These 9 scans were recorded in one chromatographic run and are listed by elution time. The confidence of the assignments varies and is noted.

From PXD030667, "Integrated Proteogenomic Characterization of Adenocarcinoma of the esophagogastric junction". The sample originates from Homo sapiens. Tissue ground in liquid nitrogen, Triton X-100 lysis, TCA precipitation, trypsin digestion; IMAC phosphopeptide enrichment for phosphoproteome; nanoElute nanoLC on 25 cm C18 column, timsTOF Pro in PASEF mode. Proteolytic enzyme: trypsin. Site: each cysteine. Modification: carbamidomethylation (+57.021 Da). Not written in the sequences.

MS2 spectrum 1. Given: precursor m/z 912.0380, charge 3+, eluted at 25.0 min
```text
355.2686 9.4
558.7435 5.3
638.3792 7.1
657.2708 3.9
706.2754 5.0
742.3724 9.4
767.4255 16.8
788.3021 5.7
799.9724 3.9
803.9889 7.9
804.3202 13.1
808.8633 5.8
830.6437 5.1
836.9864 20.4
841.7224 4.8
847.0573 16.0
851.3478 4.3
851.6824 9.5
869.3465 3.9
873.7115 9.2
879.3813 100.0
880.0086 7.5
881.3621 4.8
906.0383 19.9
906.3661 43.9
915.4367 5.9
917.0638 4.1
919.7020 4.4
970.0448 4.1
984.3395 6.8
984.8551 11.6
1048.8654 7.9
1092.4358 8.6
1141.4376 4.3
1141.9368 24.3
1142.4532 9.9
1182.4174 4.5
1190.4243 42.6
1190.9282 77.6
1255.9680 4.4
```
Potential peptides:
#1 LLKPGEEPS[+79.9663]EYT[+79.9663]DEEDTKDHNK (confidence 25%)
#2 LLKPGEEPS[+79.9663]EYTDEEDT[+79.9663]KDHNK (confidence 10%)
#3 LLKPGEEPS[+79.9663]EY[+79.9663]TDEEDTKDHNK (confidence 10%)
#4 LLKPGEEPSEY[+79.9663]T[+79.9663]DEEDTKDHNK (confidence 5%)
The doubt is over which residue is modified.
Ion assignments (best match): {"b_3+": 355.2686, "b_6+": 638.3792, "y_11-H3PO4++": 657.2708, "y_11++": 706.2754, "y_6+": 742.3724, "b_7+": 767.4255, "parent-H3PO4+++": 879.3813, "parent-H2O+++": 906.0383, "parent-NH3+++": 906.3661, "y_15++": 984.3395, "y_16++": 1048.8654, "y_19-H3PO4++": 1141.4376, "y_19++": 1190.4243, "y_19++ iso1": 1190.9282}

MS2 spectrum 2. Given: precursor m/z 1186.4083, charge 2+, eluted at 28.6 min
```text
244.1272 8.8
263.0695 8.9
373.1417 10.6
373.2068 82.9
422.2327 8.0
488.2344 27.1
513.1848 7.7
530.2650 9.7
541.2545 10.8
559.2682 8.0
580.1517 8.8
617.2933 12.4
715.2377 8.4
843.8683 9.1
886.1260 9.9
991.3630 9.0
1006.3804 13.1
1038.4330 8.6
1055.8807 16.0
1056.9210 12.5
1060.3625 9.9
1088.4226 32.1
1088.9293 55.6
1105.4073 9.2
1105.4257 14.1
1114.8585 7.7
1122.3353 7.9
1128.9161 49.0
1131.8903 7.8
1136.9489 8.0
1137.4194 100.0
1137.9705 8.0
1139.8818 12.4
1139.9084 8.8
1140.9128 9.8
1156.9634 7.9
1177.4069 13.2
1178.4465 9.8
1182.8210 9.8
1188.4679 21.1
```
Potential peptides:
#1 M[+15.9949]DDDSYS[+79.9663]HHS[+79.9663]GLEYADPEK (confidence 40%)
#2 M[+15.9949]DDDSYS[+79.9663]HHSGLEY[+79.9663]ADPEK (confidence 35%)
#3 M[+15.9949]DDDSY[+79.9663]SHHS[+79.9663]GLEYADPEK (confidence 10%)
The doubt is over which residue is modified.
Ion assignments (best match): {"b_2+": 263.0695, "y_3+": 373.2068, "y_4+": 488.2344, "y_5-H2O+": 541.2545, "y_5+": 559.2682, "b_5+": 580.1517, "y_17-H3PO4++": 1006.3804, "parent-H3PO4++": 1137.4194, "parent-H2O++": 1177.4069, "y_10+": 1188.4679}

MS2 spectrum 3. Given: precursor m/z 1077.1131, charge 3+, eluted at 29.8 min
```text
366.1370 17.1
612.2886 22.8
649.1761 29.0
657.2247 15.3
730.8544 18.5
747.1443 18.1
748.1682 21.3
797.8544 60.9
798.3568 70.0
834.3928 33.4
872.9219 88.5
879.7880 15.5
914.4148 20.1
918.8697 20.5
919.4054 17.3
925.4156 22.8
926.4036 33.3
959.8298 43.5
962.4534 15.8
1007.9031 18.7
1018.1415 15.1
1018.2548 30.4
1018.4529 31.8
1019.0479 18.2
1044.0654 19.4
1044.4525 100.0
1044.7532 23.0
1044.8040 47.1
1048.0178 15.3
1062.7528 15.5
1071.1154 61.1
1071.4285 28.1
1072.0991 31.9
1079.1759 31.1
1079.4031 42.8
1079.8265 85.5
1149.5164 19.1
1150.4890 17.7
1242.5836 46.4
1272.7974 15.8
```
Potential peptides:
#1 S[+79.9663]HMSGS[+79.9663]PGPGGSNTAPSTPVIGGSDKPGM[+15.9949]EEK (confidence 30%)
#2 SHMS[+79.9663]GS[+79.9663]PGPGGSNTAPSTPVIGGSDKPGM[+15.9949]EEK (confidence 10%)
#3 S[+79.9663]HMS[+79.9663]GSPGPGGSNTAPSTPVIGGSDKPGM[+15.9949]EEK (confidence 10%)
The doubt is over which residue is modified.
Ion assignments (best match): {"b_6-H3PO4+": 649.1761, "b_6+": 747.1443, "y_7+": 834.3928, "y_17++": 872.9219, "y_9-H2O+": 1018.4529, "parent-H3PO4+++": 1044.4525, "parent-H2O+++": 1071.1154, "parent-NH3+++": 1071.4285, "y_11+": 1150.4890}

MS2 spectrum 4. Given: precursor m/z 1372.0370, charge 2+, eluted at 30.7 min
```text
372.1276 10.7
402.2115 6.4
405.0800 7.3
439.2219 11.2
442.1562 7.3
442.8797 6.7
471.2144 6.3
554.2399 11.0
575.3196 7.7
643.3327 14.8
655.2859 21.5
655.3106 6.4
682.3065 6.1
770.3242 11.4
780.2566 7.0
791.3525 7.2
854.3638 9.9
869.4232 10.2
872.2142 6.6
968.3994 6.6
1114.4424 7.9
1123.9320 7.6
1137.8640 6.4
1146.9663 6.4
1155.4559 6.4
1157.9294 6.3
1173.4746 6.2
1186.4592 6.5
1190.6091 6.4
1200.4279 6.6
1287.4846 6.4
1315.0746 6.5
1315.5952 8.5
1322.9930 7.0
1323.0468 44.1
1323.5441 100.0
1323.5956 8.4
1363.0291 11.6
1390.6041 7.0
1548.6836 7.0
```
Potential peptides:
#1 GLMAGGRPEGQYSEDEDT[+79.9663]DTDEYK (confidence 50%)
#2 GLMAGGRPEGQYS[+79.9663]EDEDTDTDEYK (confidence 35%)
The doubt is over which residue is modified.
Ion assignments (best match): {"y_3+": 439.2219, "y_4+": 554.2399, "b_7+": 643.3327, "y_5+": 655.2859, "y_6+": 770.3242, "b_9+": 869.4232, "y_8-H3PO4+": 968.3994, "parent-H3PO4++": 1323.0468, "parent-H3PO4++ iso1": 1323.5441, "parent-H2O++": 1363.0291, "b_15+": 1548.6836}

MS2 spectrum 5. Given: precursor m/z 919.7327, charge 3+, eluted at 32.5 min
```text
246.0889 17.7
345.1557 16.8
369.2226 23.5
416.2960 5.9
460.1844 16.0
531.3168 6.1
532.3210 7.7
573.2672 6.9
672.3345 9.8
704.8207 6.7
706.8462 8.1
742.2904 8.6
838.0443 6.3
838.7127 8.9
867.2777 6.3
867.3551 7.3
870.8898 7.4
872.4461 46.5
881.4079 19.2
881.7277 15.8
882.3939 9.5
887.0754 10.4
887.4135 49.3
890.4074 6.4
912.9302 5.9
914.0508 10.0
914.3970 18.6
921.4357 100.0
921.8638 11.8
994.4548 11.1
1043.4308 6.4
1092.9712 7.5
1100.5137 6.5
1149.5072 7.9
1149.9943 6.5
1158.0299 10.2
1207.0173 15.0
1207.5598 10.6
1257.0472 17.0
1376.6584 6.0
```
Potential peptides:
#1 NMVDLVNTHHLHS[+79.9663]SSDDEDDRLK (confidence 35%)
#2 NMVDLVNTHHLHSSS[+79.9663]DDEDDRLK (confidence 30%)
#3 NMVDLVNTHHLHSS[+79.9663]SDDEDDRLK (confidence 30%)
The doubt is over which residue is modified.
Ion assignments (best match): {"b_2+": 246.0889, "b_3+": 345.1557, "y_3+": 416.2960, "b_4+": 460.1844, "y_4+": 531.3168, "b_5+": 573.2672, "b_6+": 672.3345, "y_12++": 742.2904, "y_14++": 867.3551, "parent-H3PO4+++": 887.0754, "b_8+": 887.4135, "y_7+": 890.4074, "parent-NH3+++": 914.0508, "y_17++": 1043.4308, "y_18++": 1092.9712, "y_19-H3PO4++": 1100.5137, "y_19++": 1149.5072, "y_20-H3PO4++": 1158.0299, "y_20++": 1207.0173, "y_21-H3PO4++": 1207.5598, "b_22-H3PO4++": 1257.0472}

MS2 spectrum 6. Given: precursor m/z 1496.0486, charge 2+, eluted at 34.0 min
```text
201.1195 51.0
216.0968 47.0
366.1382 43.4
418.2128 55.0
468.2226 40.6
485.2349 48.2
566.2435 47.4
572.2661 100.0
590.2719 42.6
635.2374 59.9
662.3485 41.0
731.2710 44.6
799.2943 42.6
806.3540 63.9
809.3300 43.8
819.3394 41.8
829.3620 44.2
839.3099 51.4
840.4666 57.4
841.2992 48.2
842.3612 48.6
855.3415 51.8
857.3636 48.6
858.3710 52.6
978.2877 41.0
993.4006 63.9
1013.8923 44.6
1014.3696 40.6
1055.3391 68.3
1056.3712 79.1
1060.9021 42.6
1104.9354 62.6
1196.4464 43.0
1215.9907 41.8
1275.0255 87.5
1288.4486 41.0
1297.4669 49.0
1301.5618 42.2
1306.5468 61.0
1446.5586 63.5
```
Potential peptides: unassigned

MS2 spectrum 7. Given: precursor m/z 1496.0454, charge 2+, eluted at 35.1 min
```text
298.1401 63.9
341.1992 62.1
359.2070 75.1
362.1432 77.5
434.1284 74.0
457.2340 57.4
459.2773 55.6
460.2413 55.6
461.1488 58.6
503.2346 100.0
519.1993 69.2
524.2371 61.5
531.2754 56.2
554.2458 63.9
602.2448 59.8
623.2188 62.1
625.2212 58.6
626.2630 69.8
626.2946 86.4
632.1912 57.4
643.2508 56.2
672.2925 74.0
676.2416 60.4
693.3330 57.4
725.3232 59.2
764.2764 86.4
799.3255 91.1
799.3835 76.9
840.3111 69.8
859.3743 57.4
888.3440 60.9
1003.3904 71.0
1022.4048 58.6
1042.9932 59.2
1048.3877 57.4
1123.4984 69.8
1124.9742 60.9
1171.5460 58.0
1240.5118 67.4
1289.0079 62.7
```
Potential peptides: no peptide assigned

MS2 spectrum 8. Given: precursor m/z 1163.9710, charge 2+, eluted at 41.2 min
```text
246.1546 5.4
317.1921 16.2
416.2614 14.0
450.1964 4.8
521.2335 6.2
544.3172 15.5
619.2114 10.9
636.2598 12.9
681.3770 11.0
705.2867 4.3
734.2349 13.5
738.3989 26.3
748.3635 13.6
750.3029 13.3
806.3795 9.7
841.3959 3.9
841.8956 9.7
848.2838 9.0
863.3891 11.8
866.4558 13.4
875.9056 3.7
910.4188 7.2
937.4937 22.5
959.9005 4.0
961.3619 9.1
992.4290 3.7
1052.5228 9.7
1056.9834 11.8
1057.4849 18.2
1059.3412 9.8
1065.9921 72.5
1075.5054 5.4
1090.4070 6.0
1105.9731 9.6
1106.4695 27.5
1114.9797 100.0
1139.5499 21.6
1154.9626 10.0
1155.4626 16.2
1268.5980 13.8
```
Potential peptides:
#1 [-17.0265]-QSLS[+79.9663]S[+79.9663]ADNLESDAQGHQVAAR (confidence 45%)
#2 [-17.0265]-QS[+79.9663]LSS[+79.9663]ADNLESDAQGHQVAAR (confidence 40%)
#3 [-17.0265]-QS[+79.9663]LS[+79.9663]SADNLESDAQGHQVAAR (confidence 15%)
The doubt is over which residue is modified.
Ion assignments (best match): {"y_2+": 246.1546, "y_3+": 317.1921, "y_4+": 416.2614, "y_5+": 544.3172, "b_6-H3PO4+": 619.2114, "y_6+": 681.3770, "b_7-H3PO4+": 734.2349, "y_7+": 738.3989, "y_14++": 748.3635, "y_16++": 841.3959, "b_8-H3PO4+": 848.2838, "y_8+": 866.4558, "y_17-H3PO4++": 875.9056, "y_9+": 937.4937, "b_9-H3PO4+": 961.3619, "y_10+": 1052.5228, "b_9+": 1059.3412, "b_10-H3PO4+": 1090.4070, "parent-H3PO4++": 1114.9797, "y_11+": 1139.5499, "parent-H2O++": 1154.9626, "parent-NH3++": 1155.4626, "y_12+": 1268.5980}

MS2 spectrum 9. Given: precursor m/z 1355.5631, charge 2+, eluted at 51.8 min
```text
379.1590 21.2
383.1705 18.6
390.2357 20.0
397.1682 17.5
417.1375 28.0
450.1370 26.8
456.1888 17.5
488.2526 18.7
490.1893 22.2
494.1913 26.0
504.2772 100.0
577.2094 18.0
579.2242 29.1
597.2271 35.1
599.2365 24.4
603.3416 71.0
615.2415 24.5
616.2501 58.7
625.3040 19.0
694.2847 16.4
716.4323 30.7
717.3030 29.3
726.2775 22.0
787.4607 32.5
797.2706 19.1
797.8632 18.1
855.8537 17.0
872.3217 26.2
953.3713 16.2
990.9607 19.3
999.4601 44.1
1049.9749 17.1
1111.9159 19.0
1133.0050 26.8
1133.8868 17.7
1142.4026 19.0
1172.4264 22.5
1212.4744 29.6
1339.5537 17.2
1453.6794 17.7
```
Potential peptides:
#1 MSES[+79.9663]PTPCSGSSFEETEALVNTAAK (confidence 70%)
#2 MS[+79.9663]ESPTPCSGSSFEETEALVNTAAK (confidence 5%)
The doubt is over which residue is modified.
Ion assignments (best match): {"GSSF internal": 379.1590, "y_4+": 390.2357, "b_4-H3PO4+": 417.1375, "PTPC internal": 456.1888, "y_5+": 504.2772, "y_6+": 603.3416, "b_6-H3PO4+": 615.2415, "y_7+": 716.4323, "y_8+": 787.4607, "b_8-H3PO4+": 872.3217, "y_19-NH3++": 990.9607, "y_19++": 999.4601, "y_20++": 1049.9749, "y_22-H3PO4++": 1133.0050}